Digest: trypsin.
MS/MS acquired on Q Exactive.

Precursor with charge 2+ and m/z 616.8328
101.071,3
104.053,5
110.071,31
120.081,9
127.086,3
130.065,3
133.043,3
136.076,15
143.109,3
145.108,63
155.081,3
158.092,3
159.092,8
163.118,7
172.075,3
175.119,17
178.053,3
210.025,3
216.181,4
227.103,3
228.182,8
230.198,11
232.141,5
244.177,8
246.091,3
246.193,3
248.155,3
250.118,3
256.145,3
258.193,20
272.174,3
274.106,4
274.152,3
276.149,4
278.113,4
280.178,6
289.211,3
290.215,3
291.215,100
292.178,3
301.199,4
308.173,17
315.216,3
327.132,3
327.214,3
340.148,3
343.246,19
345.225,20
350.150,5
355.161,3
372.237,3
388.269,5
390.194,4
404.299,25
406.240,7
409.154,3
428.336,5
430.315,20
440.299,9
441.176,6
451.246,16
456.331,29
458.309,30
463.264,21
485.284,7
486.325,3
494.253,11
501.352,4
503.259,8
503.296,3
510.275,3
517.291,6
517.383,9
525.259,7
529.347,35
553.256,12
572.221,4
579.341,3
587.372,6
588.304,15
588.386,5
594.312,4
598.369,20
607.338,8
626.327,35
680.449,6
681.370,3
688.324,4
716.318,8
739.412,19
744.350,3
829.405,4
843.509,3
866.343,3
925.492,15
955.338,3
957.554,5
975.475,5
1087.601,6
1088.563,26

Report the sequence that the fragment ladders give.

In neutral form, the 2+ precursor at m/z 616.8328 has a mass of 1231.651 Da.

y ions: C-terminus first, starting mass water plus a proton (19.018):
y1 291.215: +272.197 = K(+144.10)
y2 406.240: +115.025 = D
y3 463.264: +57.024 = G
y4 626.327: +163.063 = Y
y5 739.412: +113.085 = L/I
y6 925.492: +186.080 = W
Spacing between the final y ion and MH+: 307.17 = Y with the terminal +144.10

Starting from a proton (1.007), the b series reads from the N-terminus:
b1 308.173: +307.166 = Y with the terminal +144.10
b2 494.253: +186.080 = W
b3 607.338: +113.085 = L/I

Answer: the peptide is [iTRAQ4plex]-YWLYGDK[iTRAQ4plex], with calculated mass 1231.648 Da. The mass differences alone cannot distinguish L from I.

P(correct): 0.99
Marked peaks: 136.076 -> Imm-Y, 145.108 -> whole tag, 159.092 -> Imm-W, 280.178 -> a(1)+, 291.215 -> y(1)+, 308.173 -> b(1)+, 406.240 -> y(2)+, 463.264 -> y(3)+, 494.253 -> b(2)+, 579.341 -> a(3)+, 607.338 -> b(3)+, 626.327 -> y(4)+, 739.412 -> y(5)+, 925.492 -> y(6)+